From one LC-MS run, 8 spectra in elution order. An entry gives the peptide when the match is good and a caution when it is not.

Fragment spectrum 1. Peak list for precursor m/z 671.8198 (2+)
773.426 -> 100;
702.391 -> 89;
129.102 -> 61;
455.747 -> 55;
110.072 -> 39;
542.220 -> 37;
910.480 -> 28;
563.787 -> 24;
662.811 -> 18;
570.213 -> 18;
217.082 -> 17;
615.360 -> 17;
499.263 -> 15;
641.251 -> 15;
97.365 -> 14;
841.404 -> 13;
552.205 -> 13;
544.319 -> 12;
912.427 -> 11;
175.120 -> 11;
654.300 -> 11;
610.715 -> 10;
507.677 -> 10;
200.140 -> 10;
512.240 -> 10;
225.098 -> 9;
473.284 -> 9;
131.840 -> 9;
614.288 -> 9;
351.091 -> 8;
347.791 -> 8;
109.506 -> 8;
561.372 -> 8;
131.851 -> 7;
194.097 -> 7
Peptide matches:
#1 TDESHASAAANIR - very high
Peak annotations: 175.120 = y1 | 473.284 = y4 | 544.319 = y5 | 615.360 = y6 | 702.391 = y7 | 773.426 = y8 | 910.480 = y9 | 455.747 = y9 2+ | 499.263 = y10 2+ | 563.787 = y11 2+ | 217.082 = b2 | 570.213 = b5 | 641.251 = b6 | 552.205 = b5-H2O | 542.220 = a5 | 662.811 = precursor-H2O 2+ | 225.098 = int. SH | 110.072 = H immonium

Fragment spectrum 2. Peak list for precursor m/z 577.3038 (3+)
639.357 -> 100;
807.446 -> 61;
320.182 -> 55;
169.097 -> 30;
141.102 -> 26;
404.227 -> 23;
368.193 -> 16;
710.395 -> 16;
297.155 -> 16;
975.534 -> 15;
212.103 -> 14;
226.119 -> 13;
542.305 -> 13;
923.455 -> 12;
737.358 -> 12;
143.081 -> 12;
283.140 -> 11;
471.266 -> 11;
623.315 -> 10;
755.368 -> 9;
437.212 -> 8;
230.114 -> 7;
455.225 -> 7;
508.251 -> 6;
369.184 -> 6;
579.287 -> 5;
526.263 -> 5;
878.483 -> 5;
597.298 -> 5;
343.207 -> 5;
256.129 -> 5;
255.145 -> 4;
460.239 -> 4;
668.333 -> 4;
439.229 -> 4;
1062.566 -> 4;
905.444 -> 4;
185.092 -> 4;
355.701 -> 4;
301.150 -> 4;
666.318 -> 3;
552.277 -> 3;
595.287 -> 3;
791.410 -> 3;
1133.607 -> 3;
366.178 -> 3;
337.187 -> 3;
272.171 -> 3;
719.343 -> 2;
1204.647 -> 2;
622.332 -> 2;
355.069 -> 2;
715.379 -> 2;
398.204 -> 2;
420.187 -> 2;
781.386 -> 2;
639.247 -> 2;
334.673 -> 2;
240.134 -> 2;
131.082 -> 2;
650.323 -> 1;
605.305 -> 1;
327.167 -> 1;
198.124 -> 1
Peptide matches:
#1 AASAPQAASPAPAPAQAPR - very high
Peak annotations: 272.171 = y2 | 343.207 = y3 | 471.266 = y4 | 542.305 = y5 | 639.357 = y6 | 320.182 = y6 2+ | 710.395 = y7 | 355.701 = y7 2+ | 807.446 = y8 | 404.227 = y8 2+ | 878.483 = y9 | 975.534 = y10 | 1062.566 = y11 | 1133.607 = y12 | 1204.647 = y13 | 715.379 = y15 2+ | 143.081 = b2 | 230.114 = b3 | 301.150 = b4 | 398.204 = b5 | 526.263 = b6 | 597.298 = b7 | 668.333 = b8 | 755.368 = b9 | 923.455 = b11 | 255.145 = y2-NH3 | 622.332 = y6-NH3 | 212.103 = b3-H2O | 283.140 = b4-H2O | 508.251 = b6-H2O | 579.287 = b7-H2O | 650.323 = b8-H2O | 737.358 = b9-H2O | 905.444 = b11-H2O | 141.102 = int. AP-CO | 169.097 = int. AP | 185.092 = int. SP | 198.124 = int. PQ-CO | 226.119 = int. PQ | 240.134 = int. APA | 256.129 = int. SAP | 297.155 = int. APQ | 327.167 = int. ASAP | 337.187 = int. PAPA | 368.193 = int. APQA | 455.225 = int. PQAAS | 552.277 = int. PQAASP

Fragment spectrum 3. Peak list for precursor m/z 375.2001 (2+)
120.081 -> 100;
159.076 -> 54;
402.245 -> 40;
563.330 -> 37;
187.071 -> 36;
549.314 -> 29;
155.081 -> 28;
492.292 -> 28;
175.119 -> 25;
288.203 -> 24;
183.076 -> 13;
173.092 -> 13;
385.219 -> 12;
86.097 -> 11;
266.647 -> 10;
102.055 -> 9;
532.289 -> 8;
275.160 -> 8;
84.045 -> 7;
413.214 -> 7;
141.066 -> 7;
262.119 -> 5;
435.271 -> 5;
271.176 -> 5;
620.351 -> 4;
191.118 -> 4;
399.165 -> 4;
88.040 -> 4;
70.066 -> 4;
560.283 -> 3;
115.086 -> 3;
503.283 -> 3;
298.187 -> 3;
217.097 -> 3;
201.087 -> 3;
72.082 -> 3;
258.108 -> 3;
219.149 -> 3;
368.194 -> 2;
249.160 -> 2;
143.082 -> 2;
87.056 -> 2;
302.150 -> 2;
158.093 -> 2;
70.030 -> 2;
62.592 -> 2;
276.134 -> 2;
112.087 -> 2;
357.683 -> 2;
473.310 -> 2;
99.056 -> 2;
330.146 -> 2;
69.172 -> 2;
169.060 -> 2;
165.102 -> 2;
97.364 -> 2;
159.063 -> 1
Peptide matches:
#1 DAAGFIR - moderate
Peak annotations: 175.119 = y1 | 288.203 = y2 | 435.271 = y3 | 492.292 = y4 | 563.330 = y5 | 187.071 = b2 | 258.108 = b3 | 158.093 = y1-NH3 | 271.176 = y2-NH3 | 169.060 = b2-H2O | 88.040 = a1 | 159.076 = a2 | 115.086 = int. AA-CO | 143.082 = int. AA | 276.134 = int. AGF | 86.097 = L/I immonium | 112.087 = R-NH3 immonium | 120.081 = F immonium

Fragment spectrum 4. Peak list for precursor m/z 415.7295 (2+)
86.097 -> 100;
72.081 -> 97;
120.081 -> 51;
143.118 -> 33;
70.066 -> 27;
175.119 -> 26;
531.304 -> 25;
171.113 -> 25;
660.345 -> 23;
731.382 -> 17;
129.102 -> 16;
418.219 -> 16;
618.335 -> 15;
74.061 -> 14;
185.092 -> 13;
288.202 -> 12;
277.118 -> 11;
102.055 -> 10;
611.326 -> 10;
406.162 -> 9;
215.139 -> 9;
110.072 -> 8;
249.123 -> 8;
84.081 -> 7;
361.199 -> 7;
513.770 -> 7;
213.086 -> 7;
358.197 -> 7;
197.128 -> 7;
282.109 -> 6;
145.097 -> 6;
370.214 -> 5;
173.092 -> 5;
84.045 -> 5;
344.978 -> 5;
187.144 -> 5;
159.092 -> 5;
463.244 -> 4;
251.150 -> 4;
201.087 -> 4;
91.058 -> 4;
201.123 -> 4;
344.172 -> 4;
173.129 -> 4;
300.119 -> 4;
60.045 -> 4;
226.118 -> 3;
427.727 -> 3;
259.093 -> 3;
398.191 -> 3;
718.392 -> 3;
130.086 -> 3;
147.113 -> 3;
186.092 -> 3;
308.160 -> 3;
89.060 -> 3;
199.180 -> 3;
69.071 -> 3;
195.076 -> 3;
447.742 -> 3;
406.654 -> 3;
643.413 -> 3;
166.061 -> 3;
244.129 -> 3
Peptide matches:
#1 VAEGLWR - very high
Peak annotations: 175.119 = y1 | 361.199 = y2 | 531.304 = y4 | 660.345 = y5 | 731.382 = y6 | 171.113 = b2 | 344.172 = y2-NH3 | 143.118 = a2 | 173.092 = int. AE-CO | 201.087 = int. AE | 72.081 = V immonium | 84.045 = E-H2O immonium | 86.097 = L/I immonium | 102.055 = E immonium | 159.092 = W immonium

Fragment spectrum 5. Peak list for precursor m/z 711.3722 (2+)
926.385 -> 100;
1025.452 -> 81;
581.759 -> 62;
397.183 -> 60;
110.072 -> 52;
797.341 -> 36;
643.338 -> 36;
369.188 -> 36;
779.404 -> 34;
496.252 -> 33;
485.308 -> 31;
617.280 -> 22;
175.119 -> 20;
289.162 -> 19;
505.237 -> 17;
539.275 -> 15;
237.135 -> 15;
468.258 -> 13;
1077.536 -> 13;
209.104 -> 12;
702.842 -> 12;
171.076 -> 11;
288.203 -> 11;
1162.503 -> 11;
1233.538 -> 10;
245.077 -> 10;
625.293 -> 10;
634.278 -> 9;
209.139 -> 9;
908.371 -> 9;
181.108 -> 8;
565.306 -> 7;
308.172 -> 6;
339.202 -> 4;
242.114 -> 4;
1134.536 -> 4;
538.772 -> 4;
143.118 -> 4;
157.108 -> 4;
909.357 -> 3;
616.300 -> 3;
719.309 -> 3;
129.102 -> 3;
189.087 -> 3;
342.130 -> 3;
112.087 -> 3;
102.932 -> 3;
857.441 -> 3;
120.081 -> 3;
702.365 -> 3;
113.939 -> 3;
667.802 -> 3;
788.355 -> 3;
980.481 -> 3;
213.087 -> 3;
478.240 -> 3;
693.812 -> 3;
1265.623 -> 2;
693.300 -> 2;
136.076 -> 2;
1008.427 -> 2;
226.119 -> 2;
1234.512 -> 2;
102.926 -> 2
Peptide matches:
#1 RPPVDVDPEEIR - high
Peak annotations: 175.119 = y1 | 288.203 = y2 | 643.338 = y5 | 857.441 = y7 | 1265.623 = y11 | 565.306 = b5 | 779.404 = b7 | 1134.536 = b10 | 157.108 = y1-H2O | 237.135 = b2-NH3 | 702.365 = precursor-H2O 2+ | 112.087 = R-NH3 immonium

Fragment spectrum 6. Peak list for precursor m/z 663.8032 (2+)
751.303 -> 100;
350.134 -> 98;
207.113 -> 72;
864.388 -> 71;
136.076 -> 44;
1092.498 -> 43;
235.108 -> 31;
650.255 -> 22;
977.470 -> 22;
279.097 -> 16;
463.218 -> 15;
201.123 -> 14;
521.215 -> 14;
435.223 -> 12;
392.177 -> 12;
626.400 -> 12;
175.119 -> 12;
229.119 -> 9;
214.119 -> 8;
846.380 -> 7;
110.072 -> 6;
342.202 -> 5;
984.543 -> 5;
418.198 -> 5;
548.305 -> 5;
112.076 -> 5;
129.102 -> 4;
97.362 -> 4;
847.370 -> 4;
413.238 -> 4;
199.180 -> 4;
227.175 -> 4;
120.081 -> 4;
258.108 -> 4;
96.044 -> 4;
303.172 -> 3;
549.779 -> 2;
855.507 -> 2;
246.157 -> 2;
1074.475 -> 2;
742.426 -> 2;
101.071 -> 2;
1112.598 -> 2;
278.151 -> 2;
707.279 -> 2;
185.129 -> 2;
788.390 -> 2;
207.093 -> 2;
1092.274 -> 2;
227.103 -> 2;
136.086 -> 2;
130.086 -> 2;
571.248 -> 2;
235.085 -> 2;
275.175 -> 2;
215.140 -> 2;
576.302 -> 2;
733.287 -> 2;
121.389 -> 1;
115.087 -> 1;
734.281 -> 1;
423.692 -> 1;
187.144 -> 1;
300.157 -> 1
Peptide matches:
#1 AYDLLTEENCR - high
Peak annotations: 175.119 = y1 | 521.215 = y4 | 650.255 = y5 | 751.303 = y6 | 864.388 = y7 | 977.470 = y8 | 1092.498 = y9 | 235.108 = b2 | 350.134 = b3 | 463.218 = b4 | 576.302 = b5 | 733.287 = y6-H2O | 734.281 = y6-NH3 | 846.380 = y7-H2O | 423.692 = y7-H2O 2+ | 788.390 = b7-H2O | 207.113 = a2 | 435.223 = a4 | 548.305 = a5 | 187.144 = int. LT-CO | 199.180 = int. LL-CO | 201.123 = int. DL-CO | 215.140 = int. LT | 227.175 = int. LL | 229.119 = int. DL | 279.097 = int. YD | 342.202 = int. DLL | 136.076 = Y immonium

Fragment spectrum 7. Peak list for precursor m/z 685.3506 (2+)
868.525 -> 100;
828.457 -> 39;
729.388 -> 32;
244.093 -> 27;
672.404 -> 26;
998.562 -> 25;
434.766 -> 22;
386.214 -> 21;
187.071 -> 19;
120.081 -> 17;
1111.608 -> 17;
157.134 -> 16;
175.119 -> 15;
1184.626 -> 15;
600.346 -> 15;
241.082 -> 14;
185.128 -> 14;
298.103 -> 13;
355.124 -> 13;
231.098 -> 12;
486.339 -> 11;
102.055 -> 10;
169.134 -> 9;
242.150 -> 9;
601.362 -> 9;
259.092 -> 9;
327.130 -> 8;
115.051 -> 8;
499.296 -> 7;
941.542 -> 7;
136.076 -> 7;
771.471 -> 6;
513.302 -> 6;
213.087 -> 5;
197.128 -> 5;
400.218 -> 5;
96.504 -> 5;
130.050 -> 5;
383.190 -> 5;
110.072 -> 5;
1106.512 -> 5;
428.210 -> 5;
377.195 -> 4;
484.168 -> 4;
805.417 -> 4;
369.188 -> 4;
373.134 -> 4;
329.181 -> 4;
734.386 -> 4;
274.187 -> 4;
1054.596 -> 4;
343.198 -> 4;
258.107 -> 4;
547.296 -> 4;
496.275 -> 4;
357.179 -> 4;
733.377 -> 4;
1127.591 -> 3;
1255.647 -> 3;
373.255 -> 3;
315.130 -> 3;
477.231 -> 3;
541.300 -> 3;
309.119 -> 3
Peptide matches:
#1 EEGGEPVADLVVR - very high
Peak annotations: 175.119 = y1 | 274.187 = y2 | 373.255 = y3 | 486.339 = y4 | 601.362 = y5 | 672.404 = y6 | 771.471 = y7 | 868.525 = y8 | 434.766 = y8 2+ | 1054.596 = y10 | 1111.608 = y11 | 259.092 = b2 | 373.134 = b4 | 241.082 = b2-H2O | 298.103 = b3-H2O | 355.124 = b4-H2O | 484.168 = b5-H2O | 102.055 = a1 | 231.098 = a2 | 115.051 = int. GG | 169.134 = int. PV-CO | 187.071 = int. EG | 197.128 = int. PV | 244.093 = int. EGG | 383.190 = int. GEPV | 496.275 = int. PVADL
Likely also present: LAGEGLVETLPNR [z=2] - 185.128 = b2 | 242.150 = b3 | 386.214 = y3 | 499.296 = y4 | 541.300 = b6 | 600.346 = y5 | 729.388 = y6 | 828.457 = y7 | 941.542 = y8 | 998.562 = y9 | 1184.626 = y11

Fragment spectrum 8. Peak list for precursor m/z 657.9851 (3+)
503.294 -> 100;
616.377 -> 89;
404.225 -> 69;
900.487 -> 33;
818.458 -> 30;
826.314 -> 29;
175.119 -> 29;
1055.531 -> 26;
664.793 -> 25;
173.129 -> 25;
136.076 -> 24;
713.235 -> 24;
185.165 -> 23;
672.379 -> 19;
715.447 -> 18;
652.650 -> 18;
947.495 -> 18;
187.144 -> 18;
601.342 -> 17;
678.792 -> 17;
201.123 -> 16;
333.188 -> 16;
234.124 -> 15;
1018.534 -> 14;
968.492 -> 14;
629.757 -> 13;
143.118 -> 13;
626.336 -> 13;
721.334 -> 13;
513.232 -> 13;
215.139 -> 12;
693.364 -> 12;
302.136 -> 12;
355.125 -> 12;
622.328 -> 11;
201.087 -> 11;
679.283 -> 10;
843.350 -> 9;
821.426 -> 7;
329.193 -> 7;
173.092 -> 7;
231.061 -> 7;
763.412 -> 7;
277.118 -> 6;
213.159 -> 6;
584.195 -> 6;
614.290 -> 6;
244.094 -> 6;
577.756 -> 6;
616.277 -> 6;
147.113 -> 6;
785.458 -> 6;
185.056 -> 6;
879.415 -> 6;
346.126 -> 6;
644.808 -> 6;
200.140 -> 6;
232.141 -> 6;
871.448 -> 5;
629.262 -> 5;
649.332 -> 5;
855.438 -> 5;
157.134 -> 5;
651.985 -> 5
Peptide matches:
#1 DDSEHEIKAECVLVATGR - high
Peak annotations: 175.119 = y1 | 232.141 = y2 | 333.188 = y3 | 404.225 = y4 | 503.294 = y5 | 616.377 = y6 | 715.447 = y7 | 818.458 = y8 | 947.495 = y9 | 1018.534 = y10 | 763.412 = y14 2+ | 871.448 = y16 2+ | 231.061 = b2 | 584.195 = b5 | 713.235 = b6 | 826.314 = b7 | 513.232 = b9 2+ | 577.756 = b10 2+ | 629.262 = b11 2+ | 678.792 = b12 2+ | 651.985 = precursor-H2O 3+ | 173.092 = int. AT | 185.165 = int. VL-CO | 200.140 = int. KA | 201.087 = int. AE | 213.159 = int. VL

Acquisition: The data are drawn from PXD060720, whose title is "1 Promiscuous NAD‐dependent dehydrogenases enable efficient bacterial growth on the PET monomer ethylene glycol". Source species: Paracoccus denitrificans SD1. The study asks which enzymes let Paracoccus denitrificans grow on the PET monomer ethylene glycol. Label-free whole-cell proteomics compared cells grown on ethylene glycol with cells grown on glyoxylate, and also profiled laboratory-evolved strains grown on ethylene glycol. The enzyme used for digestion was trypsin. Instrument = Orbitrap Exploris 480; fragmentation = HCD.